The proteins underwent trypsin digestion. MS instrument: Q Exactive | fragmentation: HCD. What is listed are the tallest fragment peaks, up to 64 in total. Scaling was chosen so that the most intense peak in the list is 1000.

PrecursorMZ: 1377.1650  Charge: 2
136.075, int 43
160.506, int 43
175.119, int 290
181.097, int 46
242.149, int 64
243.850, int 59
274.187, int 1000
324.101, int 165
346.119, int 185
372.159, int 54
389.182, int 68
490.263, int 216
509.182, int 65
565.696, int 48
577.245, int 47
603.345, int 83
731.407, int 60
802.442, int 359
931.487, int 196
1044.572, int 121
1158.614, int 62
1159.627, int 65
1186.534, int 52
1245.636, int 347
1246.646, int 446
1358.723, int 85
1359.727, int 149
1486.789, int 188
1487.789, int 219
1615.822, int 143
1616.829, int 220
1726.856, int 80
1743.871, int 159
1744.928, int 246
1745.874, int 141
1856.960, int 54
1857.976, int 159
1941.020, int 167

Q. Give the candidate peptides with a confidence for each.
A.
#1 YC[Carbamidomethyl]GQLQM[Oxidation]IQEQISNLEAQITDVR (confidence 99%)

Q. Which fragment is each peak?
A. 136.075 (imm Y), 175.119 (y1), 242.149 (internal QL), 274.187 (y2), 324.101 (b2), 346.119 (internal C[Carbamidomethyl]GQ), 389.182 (internal LQM[Oxidation]), 490.263 (y4), 509.182 (b4), 603.345 (y5), 731.407 (y6), 802.442 (y7), 931.487 (y8), 1044.572 (y9), 1158.614 (y10), 1245.636 (y11), 1246.646 (y11 iso1), 1358.723 (y12), 1486.789 (y13), 1487.789 (y13 iso1), 1615.822 (y14), 1616.829 (y14 iso1), 1726.856 (y15-NH3), 1743.871 (y15), 1856.960 (y16)

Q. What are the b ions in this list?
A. b2 and b4.

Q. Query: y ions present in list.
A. y1, y2, y4, y5, y6, y7, y8, y9, y10, y11, y12, y13, y14, y15 and y16.